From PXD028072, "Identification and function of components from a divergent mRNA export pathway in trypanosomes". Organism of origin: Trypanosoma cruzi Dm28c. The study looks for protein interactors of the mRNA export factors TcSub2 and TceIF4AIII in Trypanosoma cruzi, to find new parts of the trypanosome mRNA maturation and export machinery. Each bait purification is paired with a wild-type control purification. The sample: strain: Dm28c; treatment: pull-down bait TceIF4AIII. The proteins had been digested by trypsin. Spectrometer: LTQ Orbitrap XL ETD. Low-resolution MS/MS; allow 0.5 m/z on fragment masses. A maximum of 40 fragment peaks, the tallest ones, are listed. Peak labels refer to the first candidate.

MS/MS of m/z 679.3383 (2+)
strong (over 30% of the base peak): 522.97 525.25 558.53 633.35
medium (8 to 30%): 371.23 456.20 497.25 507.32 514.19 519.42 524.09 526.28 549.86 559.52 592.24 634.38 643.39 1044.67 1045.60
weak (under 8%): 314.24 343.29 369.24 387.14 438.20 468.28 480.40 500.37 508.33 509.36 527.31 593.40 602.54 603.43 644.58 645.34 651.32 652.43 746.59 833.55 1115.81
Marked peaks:
  519.42 y4
  633.35 y5 +N
  746.59 y6 +I
  833.55 y7 +S
  1044.67 y9 +PN
  522.97 y9++
  1115.81 y10 +A
  558.53 y10++
  314.24 b3 +LEA
  525.25 b5 +PN
  514.19 y9-H2O++
  507.32 b5-H2O
  497.25 a5
  526.28 b5 isotope
  634.38 y5 isotope
  1045.60 y9 isotope
Possible identities:
1. LEAPNSINESQR | 0.99
Mods: none; Elemental formula: C55H92N18O22; Monoisotopic mass: 1356.6634 Da; Precursor error: -1.0 ppm; Intensity explained: 66%; From protein: Nodulin-like domain-containing protein (TCDM_08887, V5BFV8); Location: 71-82; Organism: Trypanosoma cruzi; Measured neutral mass: 1356.662 Da